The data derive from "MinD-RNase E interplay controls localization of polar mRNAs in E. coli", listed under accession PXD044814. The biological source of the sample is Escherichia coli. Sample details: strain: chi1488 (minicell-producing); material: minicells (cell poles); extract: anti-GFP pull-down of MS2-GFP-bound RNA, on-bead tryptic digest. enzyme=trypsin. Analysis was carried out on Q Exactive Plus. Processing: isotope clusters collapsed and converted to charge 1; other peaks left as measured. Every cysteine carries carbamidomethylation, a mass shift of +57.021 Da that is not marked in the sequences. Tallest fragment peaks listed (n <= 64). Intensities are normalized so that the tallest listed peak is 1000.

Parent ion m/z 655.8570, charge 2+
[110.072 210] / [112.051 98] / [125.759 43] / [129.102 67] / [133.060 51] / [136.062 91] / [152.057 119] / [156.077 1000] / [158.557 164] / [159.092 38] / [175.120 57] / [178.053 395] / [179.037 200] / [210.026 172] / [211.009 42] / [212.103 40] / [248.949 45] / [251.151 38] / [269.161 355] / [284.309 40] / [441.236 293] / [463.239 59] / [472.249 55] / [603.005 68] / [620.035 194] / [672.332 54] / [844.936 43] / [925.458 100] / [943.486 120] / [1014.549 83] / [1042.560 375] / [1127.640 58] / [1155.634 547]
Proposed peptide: ASRLEDAVTVLH [high]
Elemental formula: C56H95N17O19 | Monoisotopic mass: 1309.6990 Da | Precursor mass error: +0.3 ppm | Explained intensity: 54% | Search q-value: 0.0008 | Taxon: Escherichia coli | Precursor neutral mass: 1309.699 Da
Fragment ions: 110.072 -> Imm-H, 156.077 -> y1, 251.151 -> y2-H2O, 269.161 -> y2, 463.239 -> b9-H2O 2+, 472.249 -> b9 2+, 672.332 -> b6, 943.486 -> b9, 1042.560 -> b10, 1127.640 -> a11, 1155.634 -> b11